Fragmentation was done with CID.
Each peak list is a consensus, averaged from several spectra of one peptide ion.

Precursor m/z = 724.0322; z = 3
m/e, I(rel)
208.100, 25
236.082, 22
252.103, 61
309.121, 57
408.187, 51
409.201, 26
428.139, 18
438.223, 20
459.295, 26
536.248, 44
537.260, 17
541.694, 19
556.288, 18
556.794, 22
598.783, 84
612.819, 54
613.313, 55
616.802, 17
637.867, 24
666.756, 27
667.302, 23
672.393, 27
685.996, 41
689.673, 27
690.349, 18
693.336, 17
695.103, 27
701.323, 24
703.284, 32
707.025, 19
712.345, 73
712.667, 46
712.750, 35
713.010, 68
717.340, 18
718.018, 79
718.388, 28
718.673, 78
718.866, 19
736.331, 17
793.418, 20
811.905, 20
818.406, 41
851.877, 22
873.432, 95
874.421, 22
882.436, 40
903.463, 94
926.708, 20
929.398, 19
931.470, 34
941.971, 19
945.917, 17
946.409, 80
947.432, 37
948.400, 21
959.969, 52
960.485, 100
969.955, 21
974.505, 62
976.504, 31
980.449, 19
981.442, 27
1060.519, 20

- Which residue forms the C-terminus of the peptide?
  The residue is arginine (R).

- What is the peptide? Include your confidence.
  NHGVQPTPDLHAC[Carbamidomethyl]AVDILGR, 99%

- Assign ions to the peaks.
  y18++ 13C (960.485), y16-NH3++ (873.432), y8 (903.463), b11++ (598.783), b9 (946.409), precursor-H2O+++ (718.018), y9 (974.505), b2 (252.103), b3 (309.121), y11++ 13C (613.313), y11++ (612.819), y18++ (959.969), b4 (408.187), b5 (536.248), y19+++ (685.996), y17++ (931.470), y6 (672.393), y10++ 13C (556.794), b18++ (969.955), y13++ (718.866), b9-NH3 (929.398), y10++ (556.288), b7-NH3 (717.340), b5 13C (537.260)